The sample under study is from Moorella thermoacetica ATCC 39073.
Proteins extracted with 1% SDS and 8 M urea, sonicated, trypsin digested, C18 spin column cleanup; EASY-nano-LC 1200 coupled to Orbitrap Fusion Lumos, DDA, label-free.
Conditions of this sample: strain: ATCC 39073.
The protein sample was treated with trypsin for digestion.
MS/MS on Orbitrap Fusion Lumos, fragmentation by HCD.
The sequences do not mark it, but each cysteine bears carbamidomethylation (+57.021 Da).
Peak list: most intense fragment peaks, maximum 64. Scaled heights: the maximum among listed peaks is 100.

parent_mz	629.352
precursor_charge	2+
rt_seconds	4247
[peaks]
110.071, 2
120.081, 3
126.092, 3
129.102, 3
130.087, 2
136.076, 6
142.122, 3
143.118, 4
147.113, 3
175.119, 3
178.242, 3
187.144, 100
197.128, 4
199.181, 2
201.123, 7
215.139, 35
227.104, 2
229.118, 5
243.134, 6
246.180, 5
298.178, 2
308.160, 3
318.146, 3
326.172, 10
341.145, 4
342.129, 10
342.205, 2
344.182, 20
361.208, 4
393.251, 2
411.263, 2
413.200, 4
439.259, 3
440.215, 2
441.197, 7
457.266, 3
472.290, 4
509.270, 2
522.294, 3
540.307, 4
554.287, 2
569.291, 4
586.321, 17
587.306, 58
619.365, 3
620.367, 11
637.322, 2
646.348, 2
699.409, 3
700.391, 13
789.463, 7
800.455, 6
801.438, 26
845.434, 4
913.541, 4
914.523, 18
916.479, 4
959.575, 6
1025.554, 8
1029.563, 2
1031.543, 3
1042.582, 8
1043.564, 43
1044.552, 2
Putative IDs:
#1 TIELTLPEN(deam)VK (confidence 99%)
Modified residues: deamidation on N9 | Calculated mass: 1256.6864 Da | Cleavages seen: 8 of 10 | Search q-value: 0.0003 | Measured neutral mass: 1256.689 Da | Stretches of unproven order: T1-I2, P7-E8
Labelled peaks: y1-H2O = 129.10; y1-NH3 = 130.09; y1 = 147.11; a2 = 187.14; b2-H2O = 197.13; b2 = 215.14; PE internal = 227.10; IE internal = 243.13; y2 = 246.18; b3-H2O = 326.17; PEN(deam) internal = 342.13; b3 = 344.18; y3 = 361.21; b4-H2O = 439.26; PEN(deam)V internal = 441.20; b4 = 457.27; b5-H2O = 540.31; y5-H2O = 569.29; y5 = 587.31; y6 = 700.39; y7 = 801.44; y8 = 914.52; y9-H2O = 1025.55; y9 = 1043.56